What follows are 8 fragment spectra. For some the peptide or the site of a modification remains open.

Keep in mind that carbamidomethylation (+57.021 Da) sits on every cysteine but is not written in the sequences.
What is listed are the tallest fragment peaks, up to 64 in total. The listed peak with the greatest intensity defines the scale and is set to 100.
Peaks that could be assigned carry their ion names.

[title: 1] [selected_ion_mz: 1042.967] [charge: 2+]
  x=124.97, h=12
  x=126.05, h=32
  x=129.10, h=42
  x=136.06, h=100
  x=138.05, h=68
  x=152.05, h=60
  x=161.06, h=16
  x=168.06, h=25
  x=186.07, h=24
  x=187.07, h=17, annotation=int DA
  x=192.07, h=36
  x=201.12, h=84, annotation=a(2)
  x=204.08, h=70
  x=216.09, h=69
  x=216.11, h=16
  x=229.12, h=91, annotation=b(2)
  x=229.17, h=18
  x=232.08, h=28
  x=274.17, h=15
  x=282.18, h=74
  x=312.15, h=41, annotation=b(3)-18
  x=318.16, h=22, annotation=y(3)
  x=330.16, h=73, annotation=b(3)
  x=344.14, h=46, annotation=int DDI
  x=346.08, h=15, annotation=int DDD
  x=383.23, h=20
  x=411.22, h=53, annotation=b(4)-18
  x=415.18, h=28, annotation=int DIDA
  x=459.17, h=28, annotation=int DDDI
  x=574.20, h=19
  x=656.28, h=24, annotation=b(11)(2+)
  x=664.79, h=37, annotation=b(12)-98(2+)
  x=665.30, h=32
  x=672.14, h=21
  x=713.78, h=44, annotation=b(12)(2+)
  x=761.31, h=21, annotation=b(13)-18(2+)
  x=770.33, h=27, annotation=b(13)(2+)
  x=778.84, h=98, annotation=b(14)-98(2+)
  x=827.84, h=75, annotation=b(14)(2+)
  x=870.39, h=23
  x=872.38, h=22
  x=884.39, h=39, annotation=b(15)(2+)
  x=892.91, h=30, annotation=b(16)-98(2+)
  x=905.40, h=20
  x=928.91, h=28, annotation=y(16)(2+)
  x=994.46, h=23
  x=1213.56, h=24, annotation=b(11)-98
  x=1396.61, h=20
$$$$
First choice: VETVKS[+79.9663]DNKDDDIDIDAI
Chance of being right: 75%
Other possibilities: VET[+79.9663]VKSDNKDDDIDIDAI (10%)
Same sequence; the site is what is uncertain.
Neutral mass: 2083.919 Da

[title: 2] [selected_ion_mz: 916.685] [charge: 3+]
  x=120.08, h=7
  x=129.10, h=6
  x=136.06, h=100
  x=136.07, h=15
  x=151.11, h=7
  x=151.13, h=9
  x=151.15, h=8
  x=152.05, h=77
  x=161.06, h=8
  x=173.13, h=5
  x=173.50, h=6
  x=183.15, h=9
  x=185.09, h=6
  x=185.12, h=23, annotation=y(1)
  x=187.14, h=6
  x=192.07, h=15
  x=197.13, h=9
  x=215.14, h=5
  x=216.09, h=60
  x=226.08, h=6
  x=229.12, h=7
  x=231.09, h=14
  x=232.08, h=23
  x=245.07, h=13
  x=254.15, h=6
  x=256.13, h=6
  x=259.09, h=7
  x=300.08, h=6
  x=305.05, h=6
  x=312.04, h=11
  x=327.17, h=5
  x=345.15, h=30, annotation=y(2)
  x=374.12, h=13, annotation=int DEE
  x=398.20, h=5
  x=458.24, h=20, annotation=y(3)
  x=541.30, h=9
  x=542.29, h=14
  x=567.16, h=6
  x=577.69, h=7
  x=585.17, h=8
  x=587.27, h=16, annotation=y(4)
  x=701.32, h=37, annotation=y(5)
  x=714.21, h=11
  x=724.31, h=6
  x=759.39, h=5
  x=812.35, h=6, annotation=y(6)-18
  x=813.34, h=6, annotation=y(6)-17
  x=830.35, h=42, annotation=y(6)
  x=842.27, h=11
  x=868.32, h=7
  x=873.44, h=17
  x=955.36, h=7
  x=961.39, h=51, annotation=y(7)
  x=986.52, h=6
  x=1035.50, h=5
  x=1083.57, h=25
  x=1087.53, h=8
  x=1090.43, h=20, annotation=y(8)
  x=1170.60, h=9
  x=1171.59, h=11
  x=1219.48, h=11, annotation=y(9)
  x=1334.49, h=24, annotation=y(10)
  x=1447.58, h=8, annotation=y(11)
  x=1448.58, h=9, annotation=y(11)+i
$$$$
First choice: SS[+79.9663]SDDEEQLTELDEEMENEICR[+10.0083]
Chance of being right: 30%
Other possibilities: S[+79.9663]SSDDEEQLTELDEEMENEICR[+10.0083] (25%); SSS[+79.9663]DDEEQLTELDEEMENEICR[+10.0083] (25%); SSSDDEEQLT[+79.9663]ELDEEMENEICR[+10.0083] (20%)
Same sequence; the site is what is uncertain.
Neutral mass: 2747.033 Da

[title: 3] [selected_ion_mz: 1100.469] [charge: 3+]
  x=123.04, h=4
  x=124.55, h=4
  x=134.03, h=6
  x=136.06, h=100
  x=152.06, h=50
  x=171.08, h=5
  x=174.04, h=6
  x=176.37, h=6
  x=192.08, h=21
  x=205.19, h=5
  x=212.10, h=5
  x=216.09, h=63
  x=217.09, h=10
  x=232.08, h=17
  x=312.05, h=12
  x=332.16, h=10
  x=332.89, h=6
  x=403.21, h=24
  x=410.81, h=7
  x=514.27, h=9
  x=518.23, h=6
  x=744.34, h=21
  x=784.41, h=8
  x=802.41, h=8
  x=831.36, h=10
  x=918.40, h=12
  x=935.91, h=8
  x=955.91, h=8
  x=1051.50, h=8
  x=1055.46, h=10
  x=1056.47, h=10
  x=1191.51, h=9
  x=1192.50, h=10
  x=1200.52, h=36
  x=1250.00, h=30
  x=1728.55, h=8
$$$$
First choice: no peptide assigned
Neutral mass: 3298.385 Da

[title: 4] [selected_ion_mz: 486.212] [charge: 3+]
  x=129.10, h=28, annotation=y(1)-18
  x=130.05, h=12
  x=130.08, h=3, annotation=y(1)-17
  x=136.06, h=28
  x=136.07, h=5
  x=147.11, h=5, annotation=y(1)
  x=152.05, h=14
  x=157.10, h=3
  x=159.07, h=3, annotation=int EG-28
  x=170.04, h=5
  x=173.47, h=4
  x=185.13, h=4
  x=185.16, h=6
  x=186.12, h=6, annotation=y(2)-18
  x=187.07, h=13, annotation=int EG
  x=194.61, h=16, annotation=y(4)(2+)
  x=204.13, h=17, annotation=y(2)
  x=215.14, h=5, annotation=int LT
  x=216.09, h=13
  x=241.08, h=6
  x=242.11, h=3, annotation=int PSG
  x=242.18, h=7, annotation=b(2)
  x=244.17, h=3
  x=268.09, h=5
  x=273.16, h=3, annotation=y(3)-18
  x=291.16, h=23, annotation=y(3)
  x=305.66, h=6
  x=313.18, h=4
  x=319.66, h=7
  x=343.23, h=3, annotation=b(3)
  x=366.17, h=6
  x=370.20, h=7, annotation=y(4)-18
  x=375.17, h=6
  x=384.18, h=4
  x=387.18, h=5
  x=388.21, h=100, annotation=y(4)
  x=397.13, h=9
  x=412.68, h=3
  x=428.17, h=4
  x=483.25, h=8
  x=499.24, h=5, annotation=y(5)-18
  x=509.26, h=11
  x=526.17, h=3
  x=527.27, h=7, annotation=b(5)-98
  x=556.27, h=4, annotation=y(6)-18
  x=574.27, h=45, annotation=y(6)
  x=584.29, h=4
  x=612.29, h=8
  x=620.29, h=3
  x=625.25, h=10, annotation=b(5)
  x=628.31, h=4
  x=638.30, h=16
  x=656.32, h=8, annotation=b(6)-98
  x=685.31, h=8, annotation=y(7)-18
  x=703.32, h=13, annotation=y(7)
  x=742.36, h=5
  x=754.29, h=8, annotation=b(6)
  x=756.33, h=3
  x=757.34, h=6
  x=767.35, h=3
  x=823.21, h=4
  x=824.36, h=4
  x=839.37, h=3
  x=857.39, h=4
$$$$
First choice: KLTS[+79.9663]DEEGEPSGK
Chance of being right: 90%
Other possibilities: KLT[+79.9663]SDEEGEPSGK (5%)
Same sequence; the site is what is uncertain.
Modified residues: phosphorylation on S4
Share of listed intensity explained: 58%
Neutral mass: 1455.614 Da
Stretches of unproven order: K1-L2, S4-D5, G8-E9

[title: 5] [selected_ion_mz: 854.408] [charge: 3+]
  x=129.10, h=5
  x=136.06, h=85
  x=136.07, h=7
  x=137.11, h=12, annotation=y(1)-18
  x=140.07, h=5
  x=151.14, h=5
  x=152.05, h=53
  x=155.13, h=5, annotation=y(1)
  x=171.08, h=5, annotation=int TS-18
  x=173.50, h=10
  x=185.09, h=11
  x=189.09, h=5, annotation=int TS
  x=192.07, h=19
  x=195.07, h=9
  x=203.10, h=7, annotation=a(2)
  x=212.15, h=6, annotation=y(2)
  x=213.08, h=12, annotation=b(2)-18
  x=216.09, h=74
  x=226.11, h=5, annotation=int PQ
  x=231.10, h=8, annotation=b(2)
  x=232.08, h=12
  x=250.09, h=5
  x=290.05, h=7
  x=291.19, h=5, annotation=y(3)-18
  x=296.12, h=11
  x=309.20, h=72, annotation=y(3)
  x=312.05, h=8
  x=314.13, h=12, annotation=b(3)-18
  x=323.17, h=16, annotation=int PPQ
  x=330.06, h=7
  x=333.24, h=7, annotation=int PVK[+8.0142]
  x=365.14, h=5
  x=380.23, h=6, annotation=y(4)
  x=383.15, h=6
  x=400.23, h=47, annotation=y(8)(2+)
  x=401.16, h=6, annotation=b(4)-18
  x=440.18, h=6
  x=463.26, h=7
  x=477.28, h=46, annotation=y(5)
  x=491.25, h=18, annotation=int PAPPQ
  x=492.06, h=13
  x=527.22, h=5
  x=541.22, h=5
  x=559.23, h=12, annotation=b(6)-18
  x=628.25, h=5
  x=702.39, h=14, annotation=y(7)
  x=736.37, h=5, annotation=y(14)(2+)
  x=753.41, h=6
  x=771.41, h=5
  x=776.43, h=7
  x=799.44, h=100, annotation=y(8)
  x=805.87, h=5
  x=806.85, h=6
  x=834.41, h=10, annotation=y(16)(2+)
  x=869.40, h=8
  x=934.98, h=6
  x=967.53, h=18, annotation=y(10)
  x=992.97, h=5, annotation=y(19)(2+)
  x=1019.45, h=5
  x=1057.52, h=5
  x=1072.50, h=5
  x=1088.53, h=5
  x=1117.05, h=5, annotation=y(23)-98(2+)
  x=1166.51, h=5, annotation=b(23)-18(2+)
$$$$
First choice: ETTSGTSTEPVK[+8.0142]NSS[+79.9663]PAPPQPAPGK[+8.0142]
Chance of being right: 75%
Other possibilities: ETTSGTSTEPVK[+8.0142]NS[+79.9663]SPAPPQPAPGK[+8.0142] (20%)
Same sequence; the site is what is uncertain.
Neutral mass: 2560.202 Da

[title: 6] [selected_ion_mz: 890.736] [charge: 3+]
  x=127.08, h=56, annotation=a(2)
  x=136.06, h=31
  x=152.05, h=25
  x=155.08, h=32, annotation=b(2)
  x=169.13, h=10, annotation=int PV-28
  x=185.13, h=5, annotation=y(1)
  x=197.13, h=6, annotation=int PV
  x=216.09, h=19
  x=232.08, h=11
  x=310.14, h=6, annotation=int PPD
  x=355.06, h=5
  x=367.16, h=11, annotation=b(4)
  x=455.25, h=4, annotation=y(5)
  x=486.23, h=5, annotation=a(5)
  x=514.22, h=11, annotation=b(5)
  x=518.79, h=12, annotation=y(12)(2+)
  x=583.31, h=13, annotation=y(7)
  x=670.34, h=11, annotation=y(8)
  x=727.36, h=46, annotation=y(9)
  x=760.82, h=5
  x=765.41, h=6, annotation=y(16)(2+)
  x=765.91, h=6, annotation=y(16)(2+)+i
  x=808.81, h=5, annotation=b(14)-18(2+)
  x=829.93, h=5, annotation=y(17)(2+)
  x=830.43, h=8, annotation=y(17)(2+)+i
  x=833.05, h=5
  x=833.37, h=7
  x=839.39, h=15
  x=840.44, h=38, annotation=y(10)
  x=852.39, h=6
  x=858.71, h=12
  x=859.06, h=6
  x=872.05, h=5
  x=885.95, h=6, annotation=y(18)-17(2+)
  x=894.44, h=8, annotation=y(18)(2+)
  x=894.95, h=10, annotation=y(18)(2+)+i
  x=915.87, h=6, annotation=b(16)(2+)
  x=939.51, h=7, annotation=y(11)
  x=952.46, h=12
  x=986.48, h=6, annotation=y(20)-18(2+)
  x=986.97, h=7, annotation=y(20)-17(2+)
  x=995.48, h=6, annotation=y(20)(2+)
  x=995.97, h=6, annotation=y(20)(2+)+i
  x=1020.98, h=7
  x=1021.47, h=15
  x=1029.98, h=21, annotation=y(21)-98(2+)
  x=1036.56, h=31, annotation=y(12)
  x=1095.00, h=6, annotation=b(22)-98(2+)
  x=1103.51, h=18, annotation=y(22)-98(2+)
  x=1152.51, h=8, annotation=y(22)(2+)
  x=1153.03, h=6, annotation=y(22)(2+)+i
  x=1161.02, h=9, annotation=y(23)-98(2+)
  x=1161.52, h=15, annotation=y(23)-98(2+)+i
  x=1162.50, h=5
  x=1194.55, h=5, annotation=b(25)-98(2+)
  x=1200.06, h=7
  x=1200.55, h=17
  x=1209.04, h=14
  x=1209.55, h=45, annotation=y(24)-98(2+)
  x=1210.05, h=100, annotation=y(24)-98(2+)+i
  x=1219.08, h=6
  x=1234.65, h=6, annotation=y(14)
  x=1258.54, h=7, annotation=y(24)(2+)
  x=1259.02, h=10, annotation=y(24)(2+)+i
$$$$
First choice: GPPDFS[+79.9663]SDEER[+10.0083]EPTPVLGSGAAAAGR[+10.0083]
Chance of being right: 65%
Other possibilities: GPPDFSS[+79.9663]DEER[+10.0083]EPTPVLGSGAAAAGR[+10.0083] (35%)
Same sequence; the site is what is uncertain.
Neutral mass: 2669.186 Da

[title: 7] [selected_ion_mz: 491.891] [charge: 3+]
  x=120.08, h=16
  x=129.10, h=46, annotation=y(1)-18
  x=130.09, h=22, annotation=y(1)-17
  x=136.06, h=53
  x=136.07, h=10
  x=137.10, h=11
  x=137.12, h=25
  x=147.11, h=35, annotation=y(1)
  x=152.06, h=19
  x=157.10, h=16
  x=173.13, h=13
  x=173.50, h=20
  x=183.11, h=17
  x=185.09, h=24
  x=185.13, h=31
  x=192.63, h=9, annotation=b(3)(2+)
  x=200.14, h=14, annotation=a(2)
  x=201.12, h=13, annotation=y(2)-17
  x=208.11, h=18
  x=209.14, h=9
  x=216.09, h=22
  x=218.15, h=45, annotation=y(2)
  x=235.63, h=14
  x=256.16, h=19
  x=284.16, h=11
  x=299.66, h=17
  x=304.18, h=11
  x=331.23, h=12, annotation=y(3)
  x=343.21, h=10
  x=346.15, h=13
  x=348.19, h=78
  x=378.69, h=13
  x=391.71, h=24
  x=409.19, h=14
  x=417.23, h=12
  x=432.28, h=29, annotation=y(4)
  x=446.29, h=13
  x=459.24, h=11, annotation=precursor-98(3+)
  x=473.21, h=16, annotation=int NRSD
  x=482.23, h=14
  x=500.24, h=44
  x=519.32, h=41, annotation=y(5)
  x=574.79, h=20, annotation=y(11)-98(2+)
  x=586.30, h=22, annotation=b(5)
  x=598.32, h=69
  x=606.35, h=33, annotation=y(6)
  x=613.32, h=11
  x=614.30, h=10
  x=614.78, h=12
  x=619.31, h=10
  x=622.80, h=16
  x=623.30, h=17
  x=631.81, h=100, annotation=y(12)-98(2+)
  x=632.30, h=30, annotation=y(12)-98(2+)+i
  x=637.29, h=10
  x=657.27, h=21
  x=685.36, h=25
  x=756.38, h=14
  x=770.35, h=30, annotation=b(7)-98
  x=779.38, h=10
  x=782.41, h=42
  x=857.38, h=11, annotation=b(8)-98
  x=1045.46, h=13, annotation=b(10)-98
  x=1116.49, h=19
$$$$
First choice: LNRSDS[+79.9663]DSSTLAK
Chance of being right: 95%
Modified residues: phosphorylation on S6
Share of listed intensity explained: 38%
Neutral mass: 1472.651 Da
Stretches of unproven order: L1-R3, S4-D5, S6-D7

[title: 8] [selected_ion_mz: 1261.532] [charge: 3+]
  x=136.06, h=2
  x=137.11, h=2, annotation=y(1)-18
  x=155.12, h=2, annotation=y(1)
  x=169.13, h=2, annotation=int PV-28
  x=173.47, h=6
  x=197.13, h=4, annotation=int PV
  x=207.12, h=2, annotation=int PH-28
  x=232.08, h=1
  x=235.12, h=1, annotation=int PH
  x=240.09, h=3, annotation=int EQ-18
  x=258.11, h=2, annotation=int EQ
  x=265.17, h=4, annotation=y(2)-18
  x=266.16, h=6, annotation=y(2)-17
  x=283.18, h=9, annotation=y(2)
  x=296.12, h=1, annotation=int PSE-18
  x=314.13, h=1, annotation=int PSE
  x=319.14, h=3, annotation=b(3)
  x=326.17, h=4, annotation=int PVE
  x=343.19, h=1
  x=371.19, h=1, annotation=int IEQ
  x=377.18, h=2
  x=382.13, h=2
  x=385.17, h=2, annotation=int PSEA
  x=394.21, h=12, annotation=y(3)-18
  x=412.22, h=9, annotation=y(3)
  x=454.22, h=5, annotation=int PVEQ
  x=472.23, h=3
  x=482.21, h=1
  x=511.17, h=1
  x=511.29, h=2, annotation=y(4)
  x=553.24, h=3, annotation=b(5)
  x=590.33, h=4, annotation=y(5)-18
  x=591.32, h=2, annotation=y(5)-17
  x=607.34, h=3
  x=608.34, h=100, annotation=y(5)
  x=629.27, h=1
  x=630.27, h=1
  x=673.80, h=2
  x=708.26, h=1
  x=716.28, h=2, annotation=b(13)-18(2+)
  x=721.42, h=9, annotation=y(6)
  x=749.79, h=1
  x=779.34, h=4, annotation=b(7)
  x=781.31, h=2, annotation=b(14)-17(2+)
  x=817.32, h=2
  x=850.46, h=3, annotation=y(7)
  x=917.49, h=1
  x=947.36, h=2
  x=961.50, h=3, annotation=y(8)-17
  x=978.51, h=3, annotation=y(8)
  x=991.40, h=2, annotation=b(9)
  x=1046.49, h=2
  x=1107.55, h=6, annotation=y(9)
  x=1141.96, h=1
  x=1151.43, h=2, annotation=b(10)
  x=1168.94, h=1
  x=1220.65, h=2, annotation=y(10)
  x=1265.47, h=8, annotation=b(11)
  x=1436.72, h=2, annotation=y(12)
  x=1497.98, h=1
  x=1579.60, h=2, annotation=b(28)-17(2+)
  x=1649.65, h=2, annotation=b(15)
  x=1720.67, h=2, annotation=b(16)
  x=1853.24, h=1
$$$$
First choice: NGFPHPEPDCNPSEAASEES[+79.9663]NSEIEQEIPVEQK[+8.0142]
Chance of being right: 45%
Other possibilities: NGFPHPEPDCNPSEAAS[+79.9663]EESNSEIEQEIPVEQK[+8.0142] (40%); NGFPHPEPDCNPSEAASEESNS[+79.9663]EIEQEIPVEQK[+8.0142] (5%); NGFPHPEPDCNPS[+79.9663]EAASEESNSEIEQEIPVEQK[+8.0142] (5%)
Same sequence; the site is what is uncertain.
Neutral mass: 3781.574 Da

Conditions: The analysed material came from Homo sapiens. Acquisition instrument: Orbitrap Fusion.